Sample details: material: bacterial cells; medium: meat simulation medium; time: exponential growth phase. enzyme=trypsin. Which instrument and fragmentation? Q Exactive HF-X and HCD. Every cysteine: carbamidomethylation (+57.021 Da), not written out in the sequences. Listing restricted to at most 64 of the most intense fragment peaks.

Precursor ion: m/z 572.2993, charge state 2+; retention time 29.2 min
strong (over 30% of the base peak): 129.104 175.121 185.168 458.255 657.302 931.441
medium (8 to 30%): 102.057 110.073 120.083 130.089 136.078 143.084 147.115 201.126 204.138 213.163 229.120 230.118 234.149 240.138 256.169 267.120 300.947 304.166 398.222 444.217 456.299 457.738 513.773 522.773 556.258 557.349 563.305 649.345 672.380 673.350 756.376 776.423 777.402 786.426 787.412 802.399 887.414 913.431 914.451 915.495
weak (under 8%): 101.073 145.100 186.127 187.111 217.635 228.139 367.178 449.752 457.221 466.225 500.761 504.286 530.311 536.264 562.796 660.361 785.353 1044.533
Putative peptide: VIEEFQHNK [99%]
Error: +10.5 ppm
Intensity explained: 35%
Cleavages seen: 6 of 8
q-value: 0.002
Precursor neutral mass: 1142.584 Da
Order not shown by the fragments: F5-Q6, H7-N8
Peak annotations:
* 101.073 = imm Q
* 102.057 = imm E
* 110.073 = imm H
* 120.083 = imm F
* 129.104 = y1-H2O
* 130.089 = y1-NH3
* 147.115 = y1
* 185.168 = a2
* 213.163 = b2
* 398.222 = y3
* 457.221 = y7-H2O 2+
* 466.225 = y7 2+
* 673.350 = y5
* 802.399 = y6
* 913.431 = y7-H2O
* 931.441 = y7
* 1044.533 = y8
Probably co-isolated: AAIMVTHDER, 2+, precursor 571.79. Ions: b2 143.084, y1 175.121, b3 256.169, y2 304.166, y4 556.258, y5 657.302, y6 756.376, y7 887.414